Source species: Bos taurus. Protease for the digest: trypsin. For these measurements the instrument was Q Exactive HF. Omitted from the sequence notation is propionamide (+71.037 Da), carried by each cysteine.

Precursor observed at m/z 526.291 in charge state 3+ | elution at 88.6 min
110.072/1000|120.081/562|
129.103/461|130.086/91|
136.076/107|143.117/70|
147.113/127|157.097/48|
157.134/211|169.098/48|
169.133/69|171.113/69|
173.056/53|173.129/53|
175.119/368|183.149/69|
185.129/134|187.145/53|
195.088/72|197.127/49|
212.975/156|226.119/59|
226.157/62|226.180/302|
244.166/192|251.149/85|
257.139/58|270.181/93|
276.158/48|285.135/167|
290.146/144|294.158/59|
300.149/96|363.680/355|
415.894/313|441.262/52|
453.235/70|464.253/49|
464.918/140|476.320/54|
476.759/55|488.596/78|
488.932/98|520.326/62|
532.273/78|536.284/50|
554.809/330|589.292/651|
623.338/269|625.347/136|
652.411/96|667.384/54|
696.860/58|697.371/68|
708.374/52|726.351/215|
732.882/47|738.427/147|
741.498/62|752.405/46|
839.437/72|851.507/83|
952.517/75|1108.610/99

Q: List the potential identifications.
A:
1. LAFHGVLLHGLEDR (prob. 99%)

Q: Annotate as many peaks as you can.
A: immonium H 110.072; y5 589.292; immonium F 120.081; internal GV-CO 129.103; y1 175.119; y6(2+) 363.680; y10(2+) 554.809; y11(3+) 415.894; y11(2+) 623.338; y6 726.351; a2 157.134; internal FH 285.135; b7 738.427; y2 290.146; y12(3+) 464.918; b6 625.347; b2 185.129; y10 1108.610; y13(3+) iso1 488.932; internal GVL 270.181; internal LH 251.149; b8 851.507; y4 532.273; y13(3+) 488.596; y8 952.517; y7 839.437; internal HG 195.088; internal GL-CO 143.117; internal GL 171.113; internal HGV 294.158; internal FH-CO 257.139; y8(2+) 476.759; internal GV 157.097